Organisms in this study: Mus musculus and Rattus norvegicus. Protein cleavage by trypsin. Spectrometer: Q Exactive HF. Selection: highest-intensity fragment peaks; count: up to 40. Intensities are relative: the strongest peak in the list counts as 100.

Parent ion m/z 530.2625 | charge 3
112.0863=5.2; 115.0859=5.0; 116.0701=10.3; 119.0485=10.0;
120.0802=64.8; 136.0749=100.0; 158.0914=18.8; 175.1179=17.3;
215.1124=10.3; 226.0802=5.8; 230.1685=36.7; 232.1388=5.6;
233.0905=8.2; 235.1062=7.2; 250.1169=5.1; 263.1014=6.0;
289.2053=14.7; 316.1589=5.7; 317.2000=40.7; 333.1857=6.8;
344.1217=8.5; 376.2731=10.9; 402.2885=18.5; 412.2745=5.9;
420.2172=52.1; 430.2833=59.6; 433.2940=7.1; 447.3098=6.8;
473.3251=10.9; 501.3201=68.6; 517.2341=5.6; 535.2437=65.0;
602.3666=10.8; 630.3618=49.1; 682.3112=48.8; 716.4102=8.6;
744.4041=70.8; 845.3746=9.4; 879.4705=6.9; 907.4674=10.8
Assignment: [+229.1629]-SLAENYFDSTGR - 0.99
Formula: C66[13C]4H106N17[15N]O24; Calculated mass: 1587.7732 Da; Error: -4.7 ppm; Explained intensity: 92%; Backbone bonds with an ion: 11 of 11; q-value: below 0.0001; Residues the ladder does not order: none
Marked peaks: 112.0863: immonium R-NH3; 120.0802: immonium F; 136.0749: immonium Y; 158.0914: y1-NH3; 175.1179: y1; 215.1124: y2-NH3; 230.1685: tag ion; 232.1388: y2; 235.1062: internal FD-CO; 263.1014: internal FD; 289.2053: a1; 316.1589: y3-NH3; 317.2000: b1; 333.1857: y3; 402.2885: a2; 412.2745: b2-H2O; 420.2172: y4; 430.2833: b2; 473.3251: a3; 501.3201: b3; 517.2341: y5-H2O; 535.2437: y5; 602.3666: a4; 630.3618: b4; 682.3112: y6; 716.4102: a5; 744.4041: b5; 845.3746: y7; 879.4705: a6; 907.4674: b6